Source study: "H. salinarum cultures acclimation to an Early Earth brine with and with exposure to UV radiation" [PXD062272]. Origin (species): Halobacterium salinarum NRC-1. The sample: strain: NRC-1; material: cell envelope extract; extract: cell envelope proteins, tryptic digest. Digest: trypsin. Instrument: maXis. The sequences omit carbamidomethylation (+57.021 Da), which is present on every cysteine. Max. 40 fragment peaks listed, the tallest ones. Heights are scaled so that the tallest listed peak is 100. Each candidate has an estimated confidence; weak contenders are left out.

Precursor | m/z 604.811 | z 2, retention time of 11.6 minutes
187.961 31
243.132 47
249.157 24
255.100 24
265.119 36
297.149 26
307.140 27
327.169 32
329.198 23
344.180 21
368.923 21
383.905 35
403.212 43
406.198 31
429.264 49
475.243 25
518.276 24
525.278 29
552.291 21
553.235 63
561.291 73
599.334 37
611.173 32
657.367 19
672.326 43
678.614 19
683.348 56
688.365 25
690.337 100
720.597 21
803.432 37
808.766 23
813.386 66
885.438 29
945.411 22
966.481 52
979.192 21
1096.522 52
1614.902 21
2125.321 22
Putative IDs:
  LEYIETTPSR - 0.90
Formula: C53H85N13O19
Backbone bonds with an ion: 4 of 9
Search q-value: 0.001
Protein: Phosphate transport system permease protein PstA (pstA1, Q9HML7)
Location: 78-87
Protein's organism: Halobacterium salinarum
Order taken from the database: L1-E2, T6-R10
Explained peaks: 243.132 -> b2+; 344.180 -> IET internal; 406.198 -> b3+; 475.243 -> y8-NH3++; 561.291 -> y5+; 672.326 -> y6-H2O+; 690.337 -> y6+; 803.432 -> y7+; 966.481 -> y8+